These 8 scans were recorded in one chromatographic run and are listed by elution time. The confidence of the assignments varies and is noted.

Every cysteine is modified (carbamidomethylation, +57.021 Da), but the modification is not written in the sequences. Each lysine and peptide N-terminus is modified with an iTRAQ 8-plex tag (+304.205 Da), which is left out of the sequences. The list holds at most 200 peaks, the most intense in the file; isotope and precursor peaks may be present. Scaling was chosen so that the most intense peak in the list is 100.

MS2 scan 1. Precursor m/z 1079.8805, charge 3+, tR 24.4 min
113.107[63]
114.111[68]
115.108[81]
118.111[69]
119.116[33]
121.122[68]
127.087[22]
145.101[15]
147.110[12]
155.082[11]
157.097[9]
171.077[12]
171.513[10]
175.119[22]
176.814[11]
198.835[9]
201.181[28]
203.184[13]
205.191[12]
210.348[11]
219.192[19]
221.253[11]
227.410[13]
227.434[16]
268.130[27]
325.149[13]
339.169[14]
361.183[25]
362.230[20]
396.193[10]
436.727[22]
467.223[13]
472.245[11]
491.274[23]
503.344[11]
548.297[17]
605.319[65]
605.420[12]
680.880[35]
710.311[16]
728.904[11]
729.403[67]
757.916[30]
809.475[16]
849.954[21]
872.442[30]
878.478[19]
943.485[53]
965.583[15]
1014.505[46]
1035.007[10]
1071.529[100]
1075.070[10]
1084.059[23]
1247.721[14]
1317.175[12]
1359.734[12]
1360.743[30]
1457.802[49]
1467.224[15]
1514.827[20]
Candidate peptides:
  GEGGPP[Oxidation]GAAGPP[Oxidation]GGSGP[Oxidation]AGPP[Oxidation]GP[Oxidation]QGVKGER [tentative]
  GEGGPP[Oxidation]GAAGP[Oxidation]P[Oxidation]GGSGPAGPP[Oxidation]GP[Oxidation]QGVKGER [speculative]
Peak labels (first sequence):
113.11 reporter
114.11 reporter
115.11 reporter
118.11 reporter
119.12 reporter
121.12 reporter
127.09 internal-GP-28
155.08 internal-GP
157.10 internal-GV
171.08 internal-P[Oxidation]G
175.12 y1
268.13 internal-GPP[Oxidation]
325.15 internal-GGPP[Oxidation]
339.17 internal-PP[Oxidation]GA
361.18 y3
362.23 b1
467.22 internal-PP[Oxidation]GAAG
491.27 b2
548.30 b3
605.32 b4
680.88 y10^2+
729.40 y11^2+
757.92 y12^2+
849.95 y14^2+
872.44 b7
878.48 y15^2+
943.49 b8
1014.51 b9
1071.53 b10
1084.06 y20^2+
1247.72 y9
1317.18 y26^2+
1360.74 y10
1457.80 y11
1514.83 y12

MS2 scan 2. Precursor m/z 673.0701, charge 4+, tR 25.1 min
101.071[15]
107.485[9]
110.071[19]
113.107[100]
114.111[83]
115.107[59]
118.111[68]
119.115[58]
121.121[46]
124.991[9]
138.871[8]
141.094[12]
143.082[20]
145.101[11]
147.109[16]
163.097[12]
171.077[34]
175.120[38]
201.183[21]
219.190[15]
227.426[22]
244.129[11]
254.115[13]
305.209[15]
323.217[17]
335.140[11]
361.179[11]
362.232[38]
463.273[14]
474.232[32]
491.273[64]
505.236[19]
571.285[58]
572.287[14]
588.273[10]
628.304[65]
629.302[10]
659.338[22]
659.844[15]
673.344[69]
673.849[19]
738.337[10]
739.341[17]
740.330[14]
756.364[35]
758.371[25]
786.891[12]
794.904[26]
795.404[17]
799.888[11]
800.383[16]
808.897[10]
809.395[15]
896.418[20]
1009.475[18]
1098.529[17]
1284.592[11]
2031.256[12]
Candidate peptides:
  GEP[Oxidation]GP[Oxidation]GGRP[Oxidation]GFPGTP[Oxidation]GM[Oxidation]QGPP[Oxidation]GER [speculative]
  GEP[Oxidation]GP[Oxidation]GGRPGFP[Oxidation]GTP[Oxidation]GM[Oxidation]QGPP[Oxidation]GER [speculative]
  GEP[Oxidation]GPGGRP[Oxidation]GFP[Oxidation]GTP[Oxidation]GM[Oxidation]QGPP[Oxidation]GER [speculative]
  GEPGP[Oxidation]GGRP[Oxidation]GFP[Oxidation]GTP[Oxidation]GM[Oxidation]QGPP[Oxidation]GER [speculative]
Peak labels (first sequence):
101.07 imm(Q)
113.11 reporter
114.11 reporter
115.11 reporter
118.11 reporter
119.12 reporter
121.12 reporter
143.08 internal-P[Oxidation]G-28
171.08 internal-P[Oxidation]G
175.12 y1
361.18 y3
362.23 b1
463.27 a2
474.23 y4
491.27 b2
571.29 y5
572.29 y5 13C
628.30 y6
629.30 y6 13C
738.34 y14^2+
739.34 y7-17
756.36 y7
758.37 b13^2+
799.89 b14-18^2+
800.38 b14-17^2+
808.90 b14^2+
809.40 b14^2+ 13C
896.42 y9-64
1009.48 y10-64

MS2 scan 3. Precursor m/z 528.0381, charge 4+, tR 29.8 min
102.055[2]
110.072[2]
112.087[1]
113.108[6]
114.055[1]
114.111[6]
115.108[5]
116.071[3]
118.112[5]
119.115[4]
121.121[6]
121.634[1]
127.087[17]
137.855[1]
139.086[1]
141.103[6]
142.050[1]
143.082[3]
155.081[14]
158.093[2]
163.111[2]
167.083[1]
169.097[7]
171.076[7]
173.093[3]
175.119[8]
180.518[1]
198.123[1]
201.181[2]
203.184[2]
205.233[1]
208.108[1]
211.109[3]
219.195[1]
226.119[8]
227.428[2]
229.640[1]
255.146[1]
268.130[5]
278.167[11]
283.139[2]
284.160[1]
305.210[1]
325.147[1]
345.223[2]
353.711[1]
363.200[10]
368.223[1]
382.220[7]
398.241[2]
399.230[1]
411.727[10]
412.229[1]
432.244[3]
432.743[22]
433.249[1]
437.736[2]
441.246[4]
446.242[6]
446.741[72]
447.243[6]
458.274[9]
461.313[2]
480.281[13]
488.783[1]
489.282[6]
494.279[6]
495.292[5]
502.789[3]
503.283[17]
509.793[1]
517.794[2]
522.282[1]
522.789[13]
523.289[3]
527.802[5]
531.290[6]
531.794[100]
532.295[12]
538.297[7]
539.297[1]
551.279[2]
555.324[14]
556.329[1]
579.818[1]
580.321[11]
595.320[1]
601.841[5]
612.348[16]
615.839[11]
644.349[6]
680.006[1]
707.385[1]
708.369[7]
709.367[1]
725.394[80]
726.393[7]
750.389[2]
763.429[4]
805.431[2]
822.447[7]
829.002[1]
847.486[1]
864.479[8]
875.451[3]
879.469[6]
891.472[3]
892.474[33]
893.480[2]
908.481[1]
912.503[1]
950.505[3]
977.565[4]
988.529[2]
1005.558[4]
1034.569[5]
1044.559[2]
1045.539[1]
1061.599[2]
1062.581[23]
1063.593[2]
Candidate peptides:
  RGSTGEIGPAGPP[Oxidation]GPP[Oxidation]GLR [good]
Theoretical neutral mass: 2108.1281 Da
Precursor mass error: -2.3 ppm
Explained intensity: 83%
Bonds covered: 15 of 18
Peak labels:
102.06 imm(E)
112.09 imm(R-17)
113.11 reporter
114.11 reporter
115.11 reporter
118.11 reporter
119.12 reporter
121.12 reporter
127.09 internal-GP-28
141.10 internal-PA-28
143.08 internal-P[Oxidation]G-28
155.08 internal-GP
158.09 y1-17
169.10 internal-PA
171.08 internal-P[Oxidation]G
175.12 y1
211.11 internal-PP[Oxidation]
226.12 internal-GPA
229.64 y4^2+
268.13 internal-GPP[Oxidation]
278.17 y5^2+
283.14 internal-GPAG
284.16 internal-P[Oxidation]GL
305.21 intact tag
325.15 internal-GPP[Oxidation]G
345.22 y3
353.71 b4^2+
363.20 y7^2+
382.22 b5^2+
411.73 y8^2+
412.23 y8^2+ 13C
437.74 b6-18^2+
441.25 y4-17
446.74 b6^2+
447.24 b6^2+ 13C
458.27 y4
461.31 b1
494.28 b7-18^2+
503.28 b7^2+
522.79 b8-18^2+
523.29 b8-18^2+ 13C
531.79 b8^2+
532.30 b8^2+ 13C
538.30 y5-17
539.30 y5-17 13C
551.28 internal-P[Oxidation]GPP[Oxidation]GL
555.32 y5
556.33 y5 13C
580.32 b9^2+
595.32 y6-17
612.35 y6
615.84 b10^2+
644.35 b11^2+
708.37 y7-17
709.37 y7-17 13C
725.39 y7
726.39 y7 13C
763.43 b5
822.45 y8
864.48 a6
875.45 b6-17
879.47 y9
892.47 b6
893.48 b6 13C
950.51 y10
977.57 a7
988.53 b7-17
1005.56 b7
1044.56 b8-18
1062.58 b8
1063.59 b8 13C

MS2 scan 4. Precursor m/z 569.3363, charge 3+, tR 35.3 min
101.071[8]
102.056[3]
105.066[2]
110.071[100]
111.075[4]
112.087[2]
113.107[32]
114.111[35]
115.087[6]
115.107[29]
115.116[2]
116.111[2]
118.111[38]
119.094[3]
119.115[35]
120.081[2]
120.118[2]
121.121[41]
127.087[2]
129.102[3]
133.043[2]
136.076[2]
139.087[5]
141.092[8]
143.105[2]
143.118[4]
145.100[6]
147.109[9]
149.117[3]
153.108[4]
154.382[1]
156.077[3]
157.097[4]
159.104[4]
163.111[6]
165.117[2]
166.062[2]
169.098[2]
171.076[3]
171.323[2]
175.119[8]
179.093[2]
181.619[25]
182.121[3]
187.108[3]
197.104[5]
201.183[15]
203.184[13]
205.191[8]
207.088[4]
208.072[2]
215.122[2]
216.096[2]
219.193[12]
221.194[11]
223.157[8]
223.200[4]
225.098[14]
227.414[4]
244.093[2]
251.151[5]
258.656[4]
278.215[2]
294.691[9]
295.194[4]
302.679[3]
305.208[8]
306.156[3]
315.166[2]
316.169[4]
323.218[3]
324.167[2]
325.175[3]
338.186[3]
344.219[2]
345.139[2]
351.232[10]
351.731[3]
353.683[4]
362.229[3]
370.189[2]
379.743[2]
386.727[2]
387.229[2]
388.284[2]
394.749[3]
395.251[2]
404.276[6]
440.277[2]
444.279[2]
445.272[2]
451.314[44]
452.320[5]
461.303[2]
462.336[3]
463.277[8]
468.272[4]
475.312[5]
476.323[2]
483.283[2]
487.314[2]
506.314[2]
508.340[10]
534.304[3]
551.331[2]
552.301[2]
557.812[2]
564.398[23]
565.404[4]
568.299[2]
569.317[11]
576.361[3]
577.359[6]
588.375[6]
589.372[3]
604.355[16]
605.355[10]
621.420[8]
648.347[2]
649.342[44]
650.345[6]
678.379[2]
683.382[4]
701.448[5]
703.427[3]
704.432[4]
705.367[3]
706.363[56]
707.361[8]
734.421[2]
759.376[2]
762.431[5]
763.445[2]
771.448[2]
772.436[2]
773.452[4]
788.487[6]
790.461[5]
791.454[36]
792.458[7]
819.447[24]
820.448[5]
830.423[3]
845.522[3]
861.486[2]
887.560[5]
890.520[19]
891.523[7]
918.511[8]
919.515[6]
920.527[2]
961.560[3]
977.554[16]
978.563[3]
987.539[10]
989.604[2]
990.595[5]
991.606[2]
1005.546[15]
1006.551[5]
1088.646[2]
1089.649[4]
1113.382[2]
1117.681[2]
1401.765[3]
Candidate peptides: unidentified

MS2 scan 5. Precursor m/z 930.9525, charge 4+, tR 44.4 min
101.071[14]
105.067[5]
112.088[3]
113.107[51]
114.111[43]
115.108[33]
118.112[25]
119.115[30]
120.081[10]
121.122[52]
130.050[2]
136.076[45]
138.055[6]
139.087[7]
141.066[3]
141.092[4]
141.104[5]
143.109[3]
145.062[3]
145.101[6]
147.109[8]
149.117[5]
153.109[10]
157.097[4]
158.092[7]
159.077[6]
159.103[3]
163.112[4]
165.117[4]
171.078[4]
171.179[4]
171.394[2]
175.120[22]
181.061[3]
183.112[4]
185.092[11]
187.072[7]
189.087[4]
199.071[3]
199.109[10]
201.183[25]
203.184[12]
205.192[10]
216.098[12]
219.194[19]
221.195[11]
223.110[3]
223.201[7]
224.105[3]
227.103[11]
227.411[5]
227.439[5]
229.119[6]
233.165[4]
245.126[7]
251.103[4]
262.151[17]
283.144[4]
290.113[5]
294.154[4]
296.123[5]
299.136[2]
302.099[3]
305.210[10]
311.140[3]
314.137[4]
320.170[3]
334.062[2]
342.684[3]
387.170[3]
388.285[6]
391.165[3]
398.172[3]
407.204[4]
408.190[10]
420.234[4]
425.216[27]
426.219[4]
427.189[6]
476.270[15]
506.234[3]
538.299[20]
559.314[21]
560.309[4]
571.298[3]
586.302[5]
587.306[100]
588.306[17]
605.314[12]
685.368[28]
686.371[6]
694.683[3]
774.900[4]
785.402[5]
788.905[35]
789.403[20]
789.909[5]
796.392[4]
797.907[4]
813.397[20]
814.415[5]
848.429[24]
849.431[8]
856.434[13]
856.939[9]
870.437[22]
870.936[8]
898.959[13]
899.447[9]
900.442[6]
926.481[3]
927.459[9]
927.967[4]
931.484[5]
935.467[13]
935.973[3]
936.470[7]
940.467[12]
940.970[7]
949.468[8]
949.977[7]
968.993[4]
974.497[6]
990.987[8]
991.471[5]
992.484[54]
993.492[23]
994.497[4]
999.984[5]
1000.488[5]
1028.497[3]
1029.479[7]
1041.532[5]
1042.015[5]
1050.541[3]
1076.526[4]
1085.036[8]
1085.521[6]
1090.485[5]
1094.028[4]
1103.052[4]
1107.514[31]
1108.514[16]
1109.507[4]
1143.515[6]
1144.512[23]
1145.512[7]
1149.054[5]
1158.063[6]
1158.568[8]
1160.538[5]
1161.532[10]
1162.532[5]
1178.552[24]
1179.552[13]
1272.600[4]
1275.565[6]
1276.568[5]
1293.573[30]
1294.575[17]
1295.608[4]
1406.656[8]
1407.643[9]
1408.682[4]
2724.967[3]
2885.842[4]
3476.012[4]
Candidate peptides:
  NGQ[Ammonia-loss]PESEDKYGTTTSQLDADGSYFLYSR [fair]
  N[Ammonia-loss]GQPESEDKYGTTTSQLDADGSYFLYSR [speculative]
Peak labels (first sequence):
101.07 imm(Q)
112.09 imm(R-17)
113.11 reporter
114.11 reporter
115.11 reporter
118.11 reporter
119.12 reporter
121.12 reporter
136.08 imm(Y)
141.07 internal-GT-18
145.06 internal-GS
158.09 y1-17
159.08 internal-GT
171.08 internal-TS-18
175.12 y1
187.07 internal-DA
189.09 internal-TS
199.11 internal-PE-28
216.10 internal-SQ
227.10 internal-PE
229.12 internal-LD
245.13 y2-17
251.10 internal-SY
262.15 y2
283.14 internal-YF-28
296.12 internal-PES-18
302.10 internal-DAD
305.21 intact tag
311.14 internal-YF
314.14 internal-PES
398.17 internal-SYF
407.20 y3-18
408.19 y3-17
425.22 y3
426.22 y3 13C
476.27 b2
538.30 y4
559.31 a3
587.31 b3
588.31 b3 13C
685.37 y5
686.37 y5 13C
788.91 b9^2+
789.40 b9^2+ 13C
789.91 b9^2+ 13C2
796.39 b5-17
813.40 b5
848.43 y6
849.43 y6 13C
870.44 b10^2+
870.94 b10^2+ 13C
898.96 b11^2+
935.47 y7
936.47 y7 13C
940.47 b12-18^2+
940.97 b12-18^2+ 13C
949.47 b12^2+
949.98 b12^2+ 13C
990.99 b13-18^2+
991.47 y18^2+
992.48 y8
993.49 y8 13C
994.50 y8 13C2
999.98 b13^2+
1000.49 b13^2+ 13C
1029.48 b7
1041.53 b14-18^2+
1042.02 b14-17^2+
1050.54 b14^2+
1085.04 b15-18^2+
1085.52 b15-17^2+
1090.49 y9-17
1094.03 b15^2+
1107.51 y9
1108.51 y9 13C
1144.51 b8
1145.51 b8 13C
1149.05 b16-18^2+
1158.06 b16^2+
1158.57 b16^2+ 13C
1160.54 y10-18
1161.53 y10-17
1162.53 y10-17 13C
1178.55 y10
1179.55 y10 13C
1275.57 y11-18
1276.57 y11-18 13C
1293.57 y11
1294.58 y11 13C
1406.66 y12

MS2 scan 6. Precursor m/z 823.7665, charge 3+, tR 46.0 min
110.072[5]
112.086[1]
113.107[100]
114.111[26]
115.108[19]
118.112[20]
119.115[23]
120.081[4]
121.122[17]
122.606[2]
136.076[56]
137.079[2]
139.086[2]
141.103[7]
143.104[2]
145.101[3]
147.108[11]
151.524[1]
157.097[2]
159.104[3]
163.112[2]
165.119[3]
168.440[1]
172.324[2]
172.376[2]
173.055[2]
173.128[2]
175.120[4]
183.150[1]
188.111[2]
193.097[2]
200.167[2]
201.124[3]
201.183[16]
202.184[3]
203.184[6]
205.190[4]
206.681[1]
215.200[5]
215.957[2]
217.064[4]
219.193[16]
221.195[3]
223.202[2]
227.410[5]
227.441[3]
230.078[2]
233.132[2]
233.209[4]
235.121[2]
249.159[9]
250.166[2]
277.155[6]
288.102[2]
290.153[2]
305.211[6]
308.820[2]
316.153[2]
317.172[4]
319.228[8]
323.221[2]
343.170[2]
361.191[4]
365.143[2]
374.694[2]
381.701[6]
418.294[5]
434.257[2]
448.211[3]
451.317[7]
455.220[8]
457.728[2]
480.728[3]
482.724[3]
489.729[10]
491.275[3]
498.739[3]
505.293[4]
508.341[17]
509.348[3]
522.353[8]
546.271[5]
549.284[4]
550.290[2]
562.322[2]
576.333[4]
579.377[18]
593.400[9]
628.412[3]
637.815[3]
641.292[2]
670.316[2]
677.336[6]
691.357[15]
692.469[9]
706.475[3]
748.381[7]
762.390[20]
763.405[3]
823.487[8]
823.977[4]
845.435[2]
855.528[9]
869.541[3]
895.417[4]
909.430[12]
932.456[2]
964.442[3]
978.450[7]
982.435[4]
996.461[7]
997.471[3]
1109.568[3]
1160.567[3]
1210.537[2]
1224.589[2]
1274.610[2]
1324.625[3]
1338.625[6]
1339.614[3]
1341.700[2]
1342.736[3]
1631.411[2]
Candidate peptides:
  GE[Methyl]ADAM[Oxidation]SLDGGYLYIAGK [fair]
  GEAD[Methyl]AM[Oxidation]SLDGGYLYIAGK [speculative]
Peak labels (first sequence):
113.11 reporter
114.11 reporter
115.11 reporter
118.11 reporter
119.12 reporter
121.12 reporter
136.08 imm(Y)
137.08 imm(Y) 13C
230.08 internal-DGG
305.21 intact tag
316.15 internal-SLD
451.32 y1
505.29 b2
508.34 y2
509.35 y2 13C
576.33 b3
579.38 y3
691.36 b4
692.47 y4
762.39 b5
845.44 y13-18^2+
855.53 y5
909.43 b6
978.45 b7-18
996.46 b7
997.47 b7 13C
1109.57 b8
1160.57 b9-64
1224.59 b9
1274.61 b11-64
1338.63 b11
1342.74 y10-18

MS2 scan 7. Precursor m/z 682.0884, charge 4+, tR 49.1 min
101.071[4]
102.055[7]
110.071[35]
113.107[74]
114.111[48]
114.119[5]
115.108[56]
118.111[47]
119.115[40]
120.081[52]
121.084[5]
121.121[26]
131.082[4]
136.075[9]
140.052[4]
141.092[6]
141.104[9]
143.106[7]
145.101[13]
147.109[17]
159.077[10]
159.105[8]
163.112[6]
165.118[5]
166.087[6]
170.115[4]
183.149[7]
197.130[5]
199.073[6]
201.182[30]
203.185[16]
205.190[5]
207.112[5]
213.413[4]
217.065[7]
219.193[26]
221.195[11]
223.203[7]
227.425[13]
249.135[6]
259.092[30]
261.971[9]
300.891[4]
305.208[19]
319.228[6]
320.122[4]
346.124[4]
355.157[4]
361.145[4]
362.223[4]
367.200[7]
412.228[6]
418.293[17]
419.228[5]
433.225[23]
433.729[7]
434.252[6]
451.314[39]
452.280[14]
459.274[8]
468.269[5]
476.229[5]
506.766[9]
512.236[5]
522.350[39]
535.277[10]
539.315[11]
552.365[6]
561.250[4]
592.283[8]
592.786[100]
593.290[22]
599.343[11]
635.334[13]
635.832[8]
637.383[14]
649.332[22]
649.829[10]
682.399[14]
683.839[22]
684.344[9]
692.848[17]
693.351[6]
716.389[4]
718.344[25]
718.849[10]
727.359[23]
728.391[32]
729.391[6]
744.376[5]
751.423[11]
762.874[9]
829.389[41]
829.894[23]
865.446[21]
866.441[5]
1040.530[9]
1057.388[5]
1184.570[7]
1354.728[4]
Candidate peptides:
  FFEHFGDLSSADAVM[Oxidation]NN[Deamidated]AK [good]
Theoretical neutral mass: 2724.3315 Da
Precursor mass error: -2.6 ppm
Explained intensity: 61%
Bonds covered: 14 of 18
Peak labels:
102.06 imm(E)
110.07 imm(H)
113.11 reporter
114.11 reporter
114.12 reporter
115.11 reporter
118.11 reporter
119.12 reporter
121.12 reporter
131.08 internal-SA-28
159.08 internal-SA
320.12 internal-FGD
433.23 b4^2+
433.73 b4^2+ 13C
451.31 y1
452.28 b1
506.77 b5^2+
522.35 y2
535.28 b6^2+
592.79 b7^2+
593.29 b7^2+ 13C
599.34 b2
637.38 y3
649.33 b8^2+
649.83 b8^2+ 13C
683.84 b9-18^2+
684.34 b9-18^2+ 13C
692.85 b9^2+
693.35 b9^2+ 13C
727.36 b10-18^2+
728.39 b3
729.39 b3 13C
751.42 y4
762.87 b11-18^2+
829.39 b12^2+
829.89 b12^2+ 13C
865.45 b4
1184.57 b7

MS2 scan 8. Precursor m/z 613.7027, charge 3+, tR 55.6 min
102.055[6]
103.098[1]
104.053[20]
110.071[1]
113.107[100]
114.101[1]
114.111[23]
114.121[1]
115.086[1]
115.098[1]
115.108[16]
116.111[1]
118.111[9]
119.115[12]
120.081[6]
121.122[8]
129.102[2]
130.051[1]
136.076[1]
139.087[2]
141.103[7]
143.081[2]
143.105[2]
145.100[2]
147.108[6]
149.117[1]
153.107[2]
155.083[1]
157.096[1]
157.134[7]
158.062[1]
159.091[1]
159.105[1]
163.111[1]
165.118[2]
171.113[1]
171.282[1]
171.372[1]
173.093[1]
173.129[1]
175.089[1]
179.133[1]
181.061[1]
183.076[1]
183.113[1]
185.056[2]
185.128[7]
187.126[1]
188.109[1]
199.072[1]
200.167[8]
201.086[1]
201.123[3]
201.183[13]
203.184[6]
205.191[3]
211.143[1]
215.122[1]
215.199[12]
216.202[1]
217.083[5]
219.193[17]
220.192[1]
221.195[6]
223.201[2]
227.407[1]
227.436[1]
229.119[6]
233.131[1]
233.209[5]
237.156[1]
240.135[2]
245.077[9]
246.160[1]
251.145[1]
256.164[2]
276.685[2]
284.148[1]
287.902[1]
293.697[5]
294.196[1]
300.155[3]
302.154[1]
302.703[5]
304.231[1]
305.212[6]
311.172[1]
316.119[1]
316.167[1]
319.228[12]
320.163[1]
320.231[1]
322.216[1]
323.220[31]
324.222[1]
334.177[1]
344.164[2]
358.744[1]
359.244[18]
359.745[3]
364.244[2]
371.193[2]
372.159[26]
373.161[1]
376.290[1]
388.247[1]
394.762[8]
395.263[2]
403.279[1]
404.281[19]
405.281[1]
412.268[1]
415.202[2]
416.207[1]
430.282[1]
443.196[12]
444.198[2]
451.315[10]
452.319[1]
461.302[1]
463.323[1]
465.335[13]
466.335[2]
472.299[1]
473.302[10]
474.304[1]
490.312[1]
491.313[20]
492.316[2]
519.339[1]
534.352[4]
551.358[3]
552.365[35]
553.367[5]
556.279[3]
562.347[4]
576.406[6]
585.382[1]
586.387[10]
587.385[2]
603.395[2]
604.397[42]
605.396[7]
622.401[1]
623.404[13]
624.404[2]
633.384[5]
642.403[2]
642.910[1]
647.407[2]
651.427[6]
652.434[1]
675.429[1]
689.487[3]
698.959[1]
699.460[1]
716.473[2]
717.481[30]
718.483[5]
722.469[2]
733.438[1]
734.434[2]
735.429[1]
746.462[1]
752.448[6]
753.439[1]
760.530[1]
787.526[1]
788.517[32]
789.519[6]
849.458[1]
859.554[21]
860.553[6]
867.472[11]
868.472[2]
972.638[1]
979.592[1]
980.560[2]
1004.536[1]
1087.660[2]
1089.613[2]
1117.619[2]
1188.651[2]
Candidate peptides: not identified

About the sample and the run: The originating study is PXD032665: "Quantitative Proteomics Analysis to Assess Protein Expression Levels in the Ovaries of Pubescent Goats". The sample material stems from Capra hircus. The study compares ovarian protein abundance between prepubertal and pubertal goats of an indigenous breed to find proteins linked to puberty onset. Left ovaries from three prepubertal and three pubertal goats were labelled with iTRAQ, pooled and analysed together by LC-MS/MS. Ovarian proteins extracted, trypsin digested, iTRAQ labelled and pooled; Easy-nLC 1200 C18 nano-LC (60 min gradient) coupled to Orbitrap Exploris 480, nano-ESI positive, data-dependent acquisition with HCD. Conditions of this sample: strain: Anhui white goat; material: ovary; itraq mix: prepubertal and pubertal ovaries. The protease here was trypsin.